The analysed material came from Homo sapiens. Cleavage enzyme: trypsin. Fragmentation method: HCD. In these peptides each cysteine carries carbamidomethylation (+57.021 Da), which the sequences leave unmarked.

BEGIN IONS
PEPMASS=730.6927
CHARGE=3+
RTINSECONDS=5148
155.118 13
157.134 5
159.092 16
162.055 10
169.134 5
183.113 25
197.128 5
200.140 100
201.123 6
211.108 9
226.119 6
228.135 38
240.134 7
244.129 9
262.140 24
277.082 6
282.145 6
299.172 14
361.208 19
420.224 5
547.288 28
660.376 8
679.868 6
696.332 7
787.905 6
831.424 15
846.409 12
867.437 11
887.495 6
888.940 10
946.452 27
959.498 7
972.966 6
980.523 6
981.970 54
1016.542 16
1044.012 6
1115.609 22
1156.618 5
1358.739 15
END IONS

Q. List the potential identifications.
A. NLADDSSEN(+0.98)KVENLLWVDK (99%)

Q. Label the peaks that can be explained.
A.
mz,ion
159.09,imm W
200.14,a2+
211.11,b2-NH3+
228.14,b2+
244.13,y2-H2O+
262.14,y2+
282.15,b3-NH3+
299.17,b3+
361.21,y3+
547.29,y4+
660.38,y5+
679.87,y11++
787.91,y13++
831.42,y14++
887.50,y7+
888.94,y15++
946.45,y16++
972.97,y17-H2O++
981.97,y17++
1016.54,y8+
1115.61,y9+
1358.74,y11+

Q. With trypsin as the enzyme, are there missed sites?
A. No cut occurred after K10, so the count is 1.

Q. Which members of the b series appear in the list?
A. b2 and b3.

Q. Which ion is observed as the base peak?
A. The peak at m/z 200.140 belongs to a2+, i.e. the first 2 residues (NL), charge 1+, minus CO.